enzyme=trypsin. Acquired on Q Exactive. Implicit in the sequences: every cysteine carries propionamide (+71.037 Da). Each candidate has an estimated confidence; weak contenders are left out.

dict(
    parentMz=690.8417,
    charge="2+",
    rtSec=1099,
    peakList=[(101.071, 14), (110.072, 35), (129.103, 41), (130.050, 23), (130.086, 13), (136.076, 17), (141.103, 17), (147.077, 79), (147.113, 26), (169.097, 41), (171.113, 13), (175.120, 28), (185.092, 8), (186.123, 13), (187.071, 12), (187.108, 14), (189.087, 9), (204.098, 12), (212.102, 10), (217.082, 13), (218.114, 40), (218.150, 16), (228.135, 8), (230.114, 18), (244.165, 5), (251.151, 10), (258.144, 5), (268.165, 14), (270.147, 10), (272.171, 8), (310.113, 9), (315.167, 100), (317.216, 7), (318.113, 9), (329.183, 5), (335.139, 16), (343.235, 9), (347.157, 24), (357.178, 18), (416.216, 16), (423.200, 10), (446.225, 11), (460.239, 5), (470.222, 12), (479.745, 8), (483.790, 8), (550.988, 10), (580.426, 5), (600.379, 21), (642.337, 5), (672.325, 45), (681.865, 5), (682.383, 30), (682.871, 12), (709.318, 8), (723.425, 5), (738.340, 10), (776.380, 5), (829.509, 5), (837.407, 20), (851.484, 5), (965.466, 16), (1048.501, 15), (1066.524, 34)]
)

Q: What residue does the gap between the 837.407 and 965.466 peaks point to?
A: The residue matching the gap of 128.059 is glutamine (Q), residue mass 128.059.

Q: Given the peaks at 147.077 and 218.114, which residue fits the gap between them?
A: Taking the difference yields 71.037, in agreement with alanine (A), residue mass 71.037.

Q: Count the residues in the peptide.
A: The peptide is 13 residues long.

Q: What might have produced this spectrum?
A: KPEDGPNVQTPAQ, probability 99%

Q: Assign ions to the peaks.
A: 101.071: immonium Q, 130.050: y_1-NH3, 147.077: y_1, 218.114: y_2, 270.147: internal TPA, 315.167: y_3, 329.183: internal VQT, 416.216: y_4, 470.222: b_4, 738.340: b_7, 837.407: b_8, 965.466: b_9, 1048.501: b_10-H2O, 1066.524: b_10

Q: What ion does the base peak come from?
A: The ion at m/z 315.167 is y_3, corresponding to the last 3 residues (PAQ), charge 1+.

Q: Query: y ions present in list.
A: y1, y2, y3 and y4.

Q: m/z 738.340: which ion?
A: Identity of m/z 738.340: b_7 - the first 7 residues (KPEDGPN), charge 1+.